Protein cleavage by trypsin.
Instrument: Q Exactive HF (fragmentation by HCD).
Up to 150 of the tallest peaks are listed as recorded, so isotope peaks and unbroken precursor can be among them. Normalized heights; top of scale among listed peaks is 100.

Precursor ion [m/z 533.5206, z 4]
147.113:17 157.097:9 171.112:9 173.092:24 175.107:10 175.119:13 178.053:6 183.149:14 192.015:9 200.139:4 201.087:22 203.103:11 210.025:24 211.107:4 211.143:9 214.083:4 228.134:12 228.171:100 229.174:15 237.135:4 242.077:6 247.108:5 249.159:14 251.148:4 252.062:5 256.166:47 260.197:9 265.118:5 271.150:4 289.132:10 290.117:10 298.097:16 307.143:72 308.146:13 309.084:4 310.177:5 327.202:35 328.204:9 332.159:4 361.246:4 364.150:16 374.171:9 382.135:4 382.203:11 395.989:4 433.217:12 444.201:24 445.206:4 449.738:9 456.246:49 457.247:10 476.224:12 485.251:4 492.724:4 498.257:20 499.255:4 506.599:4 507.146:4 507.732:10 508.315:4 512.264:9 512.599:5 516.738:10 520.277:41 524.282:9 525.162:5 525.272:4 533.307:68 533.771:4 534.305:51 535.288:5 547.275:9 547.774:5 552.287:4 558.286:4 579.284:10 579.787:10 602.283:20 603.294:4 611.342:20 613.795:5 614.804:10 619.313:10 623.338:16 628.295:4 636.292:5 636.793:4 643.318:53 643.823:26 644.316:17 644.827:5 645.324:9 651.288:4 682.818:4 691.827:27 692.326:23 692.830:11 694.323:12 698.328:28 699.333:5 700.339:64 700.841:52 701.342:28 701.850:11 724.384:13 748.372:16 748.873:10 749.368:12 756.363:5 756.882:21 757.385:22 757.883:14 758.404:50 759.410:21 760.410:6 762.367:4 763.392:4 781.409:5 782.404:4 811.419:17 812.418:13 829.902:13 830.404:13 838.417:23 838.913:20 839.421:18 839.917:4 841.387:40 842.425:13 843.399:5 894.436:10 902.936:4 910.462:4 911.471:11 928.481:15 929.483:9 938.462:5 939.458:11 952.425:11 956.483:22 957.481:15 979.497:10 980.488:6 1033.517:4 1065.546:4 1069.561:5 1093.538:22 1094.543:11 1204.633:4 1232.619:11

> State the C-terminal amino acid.
K (lysine).

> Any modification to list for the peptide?
Yes. Present: carbamidomethylation on the N-terminus and carbamidomethylation on C17.

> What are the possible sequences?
{"[Carbamidomethyl]-VVAEYLNGAVREESIHC[Carbamidomethyl]K": "probable, 85%"}

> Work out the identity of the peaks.
y1 (147.113), b1 (157.097), int. VA (171.112), int. AE-CO (173.092), int. LN-CO (200.139), int. AE (201.087), int. LN (228.134), a2 (228.171), a2 M+1 (229.174), int. IH (251.148), b2 (256.166), y2-H2O (289.132), y2-NH3 (290.117), int. HC[Carbamidomethyl] (298.097), y2 (307.143), y2 M+1 (308.146), b3 (327.202), b3 M+1 (328.204), int. AEY (364.150), y3 (444.201), y3 M+1 (445.206), b4 (456.246), b4 M+1 (457.247), y9^2 (579.284), y9^2 M+1 (579.787), y10^2 (614.804), b5 (619.313), y11^2 (643.318), y11^2 M+1 (643.823), y12-NH3^2 (691.827), y12-NH3^2 M+1 (692.326), y12-NH3^2 M+2 (692.830), y12^2 (700.339), y12^2 M+1 (700.841), y12^2 M+2 (701.342), y12^2 M+3 (701.850), y13-NH3^2 (748.372), y13-NH3^2 M+1 (748.873), y13^2 (756.882), y13^2 M+1 (757.385), y13^2 M+2 (757.883), y14-NH3^2 (829.902), y14-NH3^2 M+1 (830.404), y14^2 (838.417), y14^2 M+1 (838.913), y14^2 M+2 (839.421), y14^2 M+3 (839.917), y15^2 (902.936), y16^2 (938.462), b9-H2O (956.483), b9-H2O M+1 (957.481)

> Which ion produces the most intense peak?
The ion a2 accounts for m/z 228.171: the first 2 residues (VV), charge 1+, minus CO.

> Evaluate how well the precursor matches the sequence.
The theoretical value, m/z 533.5205, yields a relative error of +0.2 ppm.

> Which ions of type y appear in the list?
y1, y2, y3, y9, y10, y11, y12, y13, y14, y15 and y16.